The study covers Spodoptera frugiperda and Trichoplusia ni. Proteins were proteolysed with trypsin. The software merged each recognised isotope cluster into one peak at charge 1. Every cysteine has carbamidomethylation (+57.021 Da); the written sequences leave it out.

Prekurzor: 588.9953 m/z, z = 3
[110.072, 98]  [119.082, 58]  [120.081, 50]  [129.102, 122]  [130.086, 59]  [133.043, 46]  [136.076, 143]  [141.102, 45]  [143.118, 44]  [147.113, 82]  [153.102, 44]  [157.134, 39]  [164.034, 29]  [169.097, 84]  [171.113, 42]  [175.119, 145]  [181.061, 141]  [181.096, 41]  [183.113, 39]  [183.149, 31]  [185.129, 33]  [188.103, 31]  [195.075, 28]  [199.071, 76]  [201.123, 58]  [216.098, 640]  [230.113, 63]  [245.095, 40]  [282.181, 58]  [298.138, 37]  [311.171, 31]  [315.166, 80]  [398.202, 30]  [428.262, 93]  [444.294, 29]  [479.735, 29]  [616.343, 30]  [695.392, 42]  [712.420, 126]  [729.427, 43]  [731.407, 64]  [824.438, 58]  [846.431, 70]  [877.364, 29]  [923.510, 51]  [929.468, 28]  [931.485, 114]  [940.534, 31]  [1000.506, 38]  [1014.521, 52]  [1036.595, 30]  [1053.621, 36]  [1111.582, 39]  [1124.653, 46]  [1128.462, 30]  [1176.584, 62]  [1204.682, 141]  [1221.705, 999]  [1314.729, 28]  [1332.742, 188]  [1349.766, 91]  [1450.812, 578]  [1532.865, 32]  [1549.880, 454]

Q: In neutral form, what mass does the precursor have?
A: 1763.964 Da [(m/z − 1.00728) × 3].

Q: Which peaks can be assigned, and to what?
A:
int. PA-CO: 141.102
int. AL-CO: 157.134
int. PA: 169.097
y1: 175.119
int. VT-H2O: 183.113
int. AL: 185.129
a2: 188.103
b2-NH3: 199.071
int. VT: 201.123
b2: 216.098
int. TQ: 230.113
int. PAL: 282.181
b3-NH3: 298.138
b3: 315.166
b4-H2O: 398.202
y4: 428.262
y6-NH3: 695.392
y6: 712.420
y7-NH3: 824.438
y8-NH3: 923.510
y8: 940.534
y9-NH3: 1036.595
y9: 1053.621
y10: 1124.653
y11-NH3: 1204.682
y11: 1221.705
y12-NH3: 1332.742
y12: 1349.766
y13: 1450.812
y14-NH3: 1532.865
y14: 1549.880

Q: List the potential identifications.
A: SQVTQPALVEQRPVGR (confidence 99%)

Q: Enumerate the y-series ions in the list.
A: y1, y4, y6, y8, y9, y10, y11, y12, y13 and y14.